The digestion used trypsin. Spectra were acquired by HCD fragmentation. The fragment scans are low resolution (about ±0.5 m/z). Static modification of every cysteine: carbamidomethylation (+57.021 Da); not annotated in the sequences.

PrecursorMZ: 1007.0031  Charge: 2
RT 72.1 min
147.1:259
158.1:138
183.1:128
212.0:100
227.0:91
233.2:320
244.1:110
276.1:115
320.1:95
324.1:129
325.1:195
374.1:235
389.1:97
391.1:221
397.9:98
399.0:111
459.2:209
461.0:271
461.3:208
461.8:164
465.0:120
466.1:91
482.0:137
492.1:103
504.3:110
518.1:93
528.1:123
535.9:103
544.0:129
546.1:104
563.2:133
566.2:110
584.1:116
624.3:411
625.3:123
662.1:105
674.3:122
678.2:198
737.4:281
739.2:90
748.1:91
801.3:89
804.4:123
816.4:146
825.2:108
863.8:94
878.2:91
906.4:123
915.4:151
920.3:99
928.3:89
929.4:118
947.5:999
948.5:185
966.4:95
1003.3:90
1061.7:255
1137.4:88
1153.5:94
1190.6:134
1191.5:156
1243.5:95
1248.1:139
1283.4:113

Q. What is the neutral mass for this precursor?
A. The expression (m/z − 1.00728) × 2 evaluates to 2011.992 Da.

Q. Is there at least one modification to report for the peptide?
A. No, none.

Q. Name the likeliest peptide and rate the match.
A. {"LFQDGDFENPILYSGAVK": "99%"}

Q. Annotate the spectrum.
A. 147.1 = y1 | 233.2 = a2 | 374.1 = y4 | 389.1 = b3 | 461.3 = y5 | 504.3 = b4 | 624.3 = y6 | 625.3 = y6 13C | 737.4 = y7 | 947.5 = y9 | 948.5 = y9 13C | 1061.7 = y10 | 1190.6 = y11

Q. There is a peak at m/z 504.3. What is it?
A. m/z 504.3 is labelled b4, which refers to the first 4 residues (LFQD), charge 1+.

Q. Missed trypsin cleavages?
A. No site was missed.

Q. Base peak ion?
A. Identity of m/z 947.5: y9 - the last 9 residues (PILYSGAVK), charge 1+.

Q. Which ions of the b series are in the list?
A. b3 and b4.